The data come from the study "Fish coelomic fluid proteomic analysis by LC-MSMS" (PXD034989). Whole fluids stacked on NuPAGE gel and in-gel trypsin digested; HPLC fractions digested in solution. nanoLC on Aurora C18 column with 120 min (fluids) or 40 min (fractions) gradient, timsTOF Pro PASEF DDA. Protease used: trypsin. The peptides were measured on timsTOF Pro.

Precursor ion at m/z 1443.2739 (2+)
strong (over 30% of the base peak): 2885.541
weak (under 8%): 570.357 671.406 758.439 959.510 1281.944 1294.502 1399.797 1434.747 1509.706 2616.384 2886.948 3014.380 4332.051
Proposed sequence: GLVPTVEYTINVIALTQEGESTPVVQK
Posterior probability: 0.50
Next best: GLVPTLEYTINVIALSQEGESTPVVQK - 0.10
Neutral mass: 2884.533 Da
Peak assignments under the best match:
| m/z | ion |
|---|---|
| 570.357 | y5 |
| 671.406 | y6 |
| 758.439 | y7 |
| 1399.797 | b13 |
| 1434.747 | p-17^2 |
| 2616.384 | y24 |
| 2885.541 | p |